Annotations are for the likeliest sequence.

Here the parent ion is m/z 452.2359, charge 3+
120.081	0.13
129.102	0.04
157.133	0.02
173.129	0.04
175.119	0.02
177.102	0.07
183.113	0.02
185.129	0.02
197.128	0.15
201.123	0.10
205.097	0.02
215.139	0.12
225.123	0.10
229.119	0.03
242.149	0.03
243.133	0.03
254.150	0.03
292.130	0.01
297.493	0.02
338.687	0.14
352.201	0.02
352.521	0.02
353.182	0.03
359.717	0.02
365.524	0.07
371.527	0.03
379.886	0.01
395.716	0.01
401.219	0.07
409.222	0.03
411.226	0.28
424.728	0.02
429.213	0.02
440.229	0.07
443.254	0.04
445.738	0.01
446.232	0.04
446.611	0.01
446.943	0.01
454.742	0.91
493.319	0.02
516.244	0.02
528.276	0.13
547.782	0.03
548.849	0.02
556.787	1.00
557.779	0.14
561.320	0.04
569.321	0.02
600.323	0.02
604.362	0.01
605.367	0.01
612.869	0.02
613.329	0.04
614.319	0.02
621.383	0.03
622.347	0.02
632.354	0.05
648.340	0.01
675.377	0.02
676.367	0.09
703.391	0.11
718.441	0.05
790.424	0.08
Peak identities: 120.08 = imm. F | 175.12 = y1 | 177.10 = internal GF-28 | 205.10 = internal GF | 215.14 = a2 | 225.12 = b2-18 | 243.13 = b2 | 292.13 = internal GFS | 352.52 = y8^3 | 371.53 = y9^3 | 409.22 = y10^3 | 411.23 = y6^2 | 429.21 = b4-18 | 445.74 = y7-18^2 | 446.23 = precursor-18^3 | 454.74 = y7^2 | 516.24 = b5-18 | 528.28 = y8^2 | 547.78 = y9-18^2 | 556.79 = y9^2 | 613.33 = y10^2
Top hit: ELGFSPYMVRR
How sure: 99%
Theoretical neutral mass: 1353.6863 Da
Backbone bonds with an ion: 6 of 10
Order not shown by the fragments: P6-R10

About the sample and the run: Recorded for this sample: run type: standard. Precursor fragmentation: HCD. These are synthetic peptides, not a digest.